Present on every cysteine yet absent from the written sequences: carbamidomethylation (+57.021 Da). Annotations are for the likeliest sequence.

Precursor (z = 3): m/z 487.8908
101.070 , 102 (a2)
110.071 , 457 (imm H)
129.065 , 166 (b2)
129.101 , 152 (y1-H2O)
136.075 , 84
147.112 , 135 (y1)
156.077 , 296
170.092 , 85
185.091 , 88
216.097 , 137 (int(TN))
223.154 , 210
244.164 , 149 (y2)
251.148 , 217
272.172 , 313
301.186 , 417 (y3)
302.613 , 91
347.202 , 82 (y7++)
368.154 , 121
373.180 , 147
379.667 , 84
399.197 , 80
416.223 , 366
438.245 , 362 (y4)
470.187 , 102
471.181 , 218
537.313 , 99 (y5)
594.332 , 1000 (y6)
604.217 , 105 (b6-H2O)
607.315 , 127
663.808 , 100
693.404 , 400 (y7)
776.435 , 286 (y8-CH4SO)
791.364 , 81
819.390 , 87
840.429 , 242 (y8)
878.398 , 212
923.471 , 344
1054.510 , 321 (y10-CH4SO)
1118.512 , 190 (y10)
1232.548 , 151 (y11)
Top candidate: AGTNM[Oxidation]MM[Oxidation]VGVHGPK
Conf.: about even, 50%
Other candidates: AGTNMM[Oxidation]M[Oxidation]VGVHGPK (about even, 50%)

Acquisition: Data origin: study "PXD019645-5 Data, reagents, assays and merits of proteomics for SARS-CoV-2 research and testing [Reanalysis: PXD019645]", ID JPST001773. Digestion enzyme: trypsin. Instrument: Orbitrap Fusion Lumos.